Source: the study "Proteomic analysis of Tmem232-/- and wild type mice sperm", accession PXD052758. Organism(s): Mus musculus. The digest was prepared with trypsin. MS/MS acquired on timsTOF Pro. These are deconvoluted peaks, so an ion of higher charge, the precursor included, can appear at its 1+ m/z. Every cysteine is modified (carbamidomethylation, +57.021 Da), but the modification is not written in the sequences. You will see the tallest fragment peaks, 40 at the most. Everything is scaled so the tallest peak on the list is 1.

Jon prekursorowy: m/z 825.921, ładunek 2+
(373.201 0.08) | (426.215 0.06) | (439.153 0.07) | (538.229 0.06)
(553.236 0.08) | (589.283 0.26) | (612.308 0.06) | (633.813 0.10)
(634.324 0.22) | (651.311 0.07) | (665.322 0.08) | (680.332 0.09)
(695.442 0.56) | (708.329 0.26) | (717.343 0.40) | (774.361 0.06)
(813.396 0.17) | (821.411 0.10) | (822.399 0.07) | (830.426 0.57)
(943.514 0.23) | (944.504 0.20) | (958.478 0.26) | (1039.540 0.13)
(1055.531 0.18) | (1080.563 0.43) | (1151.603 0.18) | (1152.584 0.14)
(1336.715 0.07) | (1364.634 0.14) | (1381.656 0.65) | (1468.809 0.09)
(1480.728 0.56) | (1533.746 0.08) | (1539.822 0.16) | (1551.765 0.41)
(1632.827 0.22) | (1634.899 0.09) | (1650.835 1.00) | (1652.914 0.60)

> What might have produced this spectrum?
VAVN[Deamidated]DAHLLQYNHR (0.95)

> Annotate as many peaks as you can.
426.215 is y3 | 439.153 is int. N[Deamidated]DAH | 589.283 is y4 | 633.813 is y10++ | 680.332 is a7 | 708.329 is b7 | 717.343 is y5 | 813.396 is y6-NH3 | 821.411 is b8 | 830.426 is y6 | 943.514 is y7 | 1080.563 is y8 | 1151.603 is y9 | 1364.634 is y11-NH3 | 1381.656 is y11 | 1480.728 is y12 | 1533.746 is y13-H2O | 1551.765 is y13 | 1650.835 is precursor

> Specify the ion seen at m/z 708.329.
You are looking at b7 at m/z 708.329, which corresponds to the first 7 residues (VAVNDAH), charge 1+.